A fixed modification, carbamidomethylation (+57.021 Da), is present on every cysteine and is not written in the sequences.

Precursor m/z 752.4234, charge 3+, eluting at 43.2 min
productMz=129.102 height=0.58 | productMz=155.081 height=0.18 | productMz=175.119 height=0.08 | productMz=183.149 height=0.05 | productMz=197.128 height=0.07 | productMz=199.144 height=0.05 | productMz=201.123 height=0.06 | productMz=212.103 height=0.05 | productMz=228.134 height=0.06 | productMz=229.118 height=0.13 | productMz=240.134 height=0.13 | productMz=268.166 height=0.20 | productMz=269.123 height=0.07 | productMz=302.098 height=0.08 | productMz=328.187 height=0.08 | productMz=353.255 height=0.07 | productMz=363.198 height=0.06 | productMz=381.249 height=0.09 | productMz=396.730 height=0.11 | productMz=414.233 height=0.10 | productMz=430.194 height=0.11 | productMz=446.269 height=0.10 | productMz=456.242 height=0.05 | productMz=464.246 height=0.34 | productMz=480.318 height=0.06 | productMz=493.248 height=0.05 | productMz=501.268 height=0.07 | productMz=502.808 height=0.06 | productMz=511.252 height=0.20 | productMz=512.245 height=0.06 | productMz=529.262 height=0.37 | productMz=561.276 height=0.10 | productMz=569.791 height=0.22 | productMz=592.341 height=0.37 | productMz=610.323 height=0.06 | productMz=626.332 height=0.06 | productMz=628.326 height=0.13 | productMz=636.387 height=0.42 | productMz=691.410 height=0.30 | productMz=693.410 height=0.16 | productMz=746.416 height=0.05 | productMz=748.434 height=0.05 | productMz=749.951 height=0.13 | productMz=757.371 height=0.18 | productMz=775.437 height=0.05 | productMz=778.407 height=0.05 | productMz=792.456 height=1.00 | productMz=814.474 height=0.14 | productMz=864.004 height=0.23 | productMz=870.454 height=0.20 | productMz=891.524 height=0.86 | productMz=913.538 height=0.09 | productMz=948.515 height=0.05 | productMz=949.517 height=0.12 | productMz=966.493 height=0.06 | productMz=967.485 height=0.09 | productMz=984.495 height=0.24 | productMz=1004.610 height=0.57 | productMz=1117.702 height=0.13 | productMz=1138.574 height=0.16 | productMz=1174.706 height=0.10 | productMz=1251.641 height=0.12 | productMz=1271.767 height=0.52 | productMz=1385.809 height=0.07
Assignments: [(175.119, "y1 +R"), (363.198, "y3 +TS"), (464.246, "y4 +T"), (592.341, "y5 +K"), (691.410, "y6 +V"), (792.456, "y7 +T"), (396.730, "y7++"), (891.524, "y8 +V"), (446.269, "y8++"), (1004.610, "y9 +L"), (502.808, "y9++"), (1117.702, "y10 +L"), (1174.706, "y11 +G"), (1271.767, "y12 +P"), (636.387, "y12++"), (1385.809, "y13 +N"), (693.410, "y13++"), (749.951, "y14++ +I"), (814.474, "y15++ +E"), (864.004, "y16++ +V"), (913.538, "y17++ +V"), (302.098, "b3 +DGE"), (430.194, "b4 +K"), (529.262, "b5 +V"), (628.326, "b6 +V"), (757.371, "b7 +E"), (870.454, "b8 +I"), (984.495, "b9 +N"), (1138.574, "b11 +PG"), (569.791, "b11++"), (626.332, "b12++ +L"), (775.437, "y7-NH3"), (511.252, "b5-H2O"), (610.323, "b6-H2O"), (966.493, "b9-H2O"), (561.276, "b11-NH3++"), (501.268, "a5"), (746.416, "p-H2O+++"), (155.081, "internal PG"), (199.144, "internal VV"), (201.123, "internal VT"), (212.103, "internal NP"), (228.134, "internal IN"), (229.118, "internal VE"), (268.166, "internal PGL"), (269.123, "internal NPG"), (328.187, "internal VVE"), (381.249, "internal PGLL"), (414.233, "internal GEKV"), (456.242, "internal VEIN"), (480.318, "internal PGLLV")]
ID: DGEKVVEINPGLLVTVKTTSR
Assignment confidence: confident
Chemical formula: C98H171N27O33
Precursor mass error: -2.2 ppm
Matched intensity: 86%
Backbone bonds with an ion: 17 of 20
Source protein: Peroxisomal sarcosine oxidase (PIPOX, Q9P0Z9)
Measured neutral mass: 2254.248 Da

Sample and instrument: Origin (species): Homo sapiens. The protein sample was treated with trypsin for digestion. Fragmented using HCD.